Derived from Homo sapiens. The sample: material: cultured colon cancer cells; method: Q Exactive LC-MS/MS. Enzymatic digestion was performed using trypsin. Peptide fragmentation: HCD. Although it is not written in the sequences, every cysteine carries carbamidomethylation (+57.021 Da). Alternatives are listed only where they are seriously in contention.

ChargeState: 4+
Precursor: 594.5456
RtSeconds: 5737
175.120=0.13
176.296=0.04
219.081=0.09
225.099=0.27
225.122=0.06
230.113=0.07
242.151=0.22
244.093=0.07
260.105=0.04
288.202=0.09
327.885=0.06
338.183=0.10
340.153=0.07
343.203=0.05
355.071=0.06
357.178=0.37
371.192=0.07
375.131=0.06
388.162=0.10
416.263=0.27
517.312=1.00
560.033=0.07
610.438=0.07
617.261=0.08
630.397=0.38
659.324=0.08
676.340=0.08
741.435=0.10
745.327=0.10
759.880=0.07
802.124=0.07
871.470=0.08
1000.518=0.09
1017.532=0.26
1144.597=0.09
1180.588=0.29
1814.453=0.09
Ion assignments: 175.120: y1 | 288.202: y2 | 416.263: y3 | 517.312: y4 | 630.397: y5 | 1017.532: y8 | 1180.588: y9 | 659.324: y10++ | 242.151: b2 | 357.178: b3 | 745.327: b6 | 741.435: y6-H2O | 225.122: b2-NH3 | 340.153: b3-NH3 | 225.099: int. SH | 230.113: int. TQ | 244.093: int. QD | 260.105: int. MQ | 338.183: int. ISH | 371.192: int. QEI | 388.162: int. SHY
Potential peptides:
1. LQDMQEIISHYEEELTQLR | 99%
Mods: none
Theoretical neutral mass: 2374.1475 Da
Explained intensity: 78%
Bonds covered: 11 of 18
Source protein: Keratin, type I cytoskeletal 23 (KRT23, Q9C075)
Protein positions: 326-344
Species: Homo sapiens
Observed mass: 2374.153 Da
Order not fixed by the main ion series: L1-Q2, M4-E6, I7-S9